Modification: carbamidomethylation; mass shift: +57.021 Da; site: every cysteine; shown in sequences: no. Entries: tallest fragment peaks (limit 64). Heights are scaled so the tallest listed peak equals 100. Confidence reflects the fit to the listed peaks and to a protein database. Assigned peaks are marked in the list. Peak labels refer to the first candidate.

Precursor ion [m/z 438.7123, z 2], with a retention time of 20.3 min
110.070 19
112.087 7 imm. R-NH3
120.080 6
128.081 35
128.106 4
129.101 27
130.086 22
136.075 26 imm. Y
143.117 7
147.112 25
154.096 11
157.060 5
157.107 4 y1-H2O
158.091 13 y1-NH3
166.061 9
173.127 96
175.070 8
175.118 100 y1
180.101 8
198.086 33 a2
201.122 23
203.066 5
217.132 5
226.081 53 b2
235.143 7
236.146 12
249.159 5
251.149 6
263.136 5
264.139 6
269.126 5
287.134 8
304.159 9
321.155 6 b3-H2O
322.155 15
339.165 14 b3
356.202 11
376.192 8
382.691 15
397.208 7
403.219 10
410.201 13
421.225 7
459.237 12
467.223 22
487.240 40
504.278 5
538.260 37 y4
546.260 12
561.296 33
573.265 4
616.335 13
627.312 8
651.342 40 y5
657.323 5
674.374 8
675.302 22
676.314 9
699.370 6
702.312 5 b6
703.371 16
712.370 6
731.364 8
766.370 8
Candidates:
1. (pyro)-QNLEAYR | 70%
Measured neutral mass: 875.410 Da

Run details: Source organism: Homo sapiens. Proteolysis was carried out with trypsin. Mass spectrometer Orbitrap Exploris 480, fragmentation HCD.